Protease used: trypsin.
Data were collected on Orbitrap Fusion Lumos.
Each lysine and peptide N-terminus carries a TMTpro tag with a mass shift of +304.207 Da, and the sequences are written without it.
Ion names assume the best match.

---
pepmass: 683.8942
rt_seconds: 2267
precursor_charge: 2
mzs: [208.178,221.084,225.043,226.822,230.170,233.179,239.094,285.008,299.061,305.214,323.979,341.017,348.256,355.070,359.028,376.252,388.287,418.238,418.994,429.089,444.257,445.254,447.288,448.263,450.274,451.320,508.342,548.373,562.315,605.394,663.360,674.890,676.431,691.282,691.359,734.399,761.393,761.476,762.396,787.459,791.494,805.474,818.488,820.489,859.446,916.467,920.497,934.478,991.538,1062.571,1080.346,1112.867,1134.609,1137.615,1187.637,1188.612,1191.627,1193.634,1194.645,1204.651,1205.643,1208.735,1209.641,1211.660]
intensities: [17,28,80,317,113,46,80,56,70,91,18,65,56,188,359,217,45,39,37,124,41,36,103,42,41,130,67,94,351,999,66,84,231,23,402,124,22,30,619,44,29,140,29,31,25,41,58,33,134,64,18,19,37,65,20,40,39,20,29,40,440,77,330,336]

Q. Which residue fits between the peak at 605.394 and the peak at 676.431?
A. The separation is 71.037, consistent with alanine (A) at residue mass 71.037.

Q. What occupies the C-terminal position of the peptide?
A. Lysine [K].

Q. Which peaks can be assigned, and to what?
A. 305.214 = whole tag | 348.256 = a1 | 376.252 = b1 | 447.288 = b2 | 451.320 = y1 | 508.342 = y2 | 562.315 = b3 | 605.394 = y3 | 663.360 = a4 | 674.890 = precursor-H2O(2+) | 676.431 = y4 | 691.359 = b4 | 734.399 = a5 | 762.396 = b5 | 787.459 = y5-H2O | 805.474 = y5 | 859.446 = b6 | 916.467 = b7 | 920.497 = y6 | 991.538 = y7

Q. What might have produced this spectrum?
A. AADEAPGK [almost certain]

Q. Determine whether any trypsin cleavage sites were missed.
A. No.

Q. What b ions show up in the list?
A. b1, b2, b3, b4, b5, b6 and b7.

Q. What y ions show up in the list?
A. y1, y2, y3, y4, y5, y6 and y7.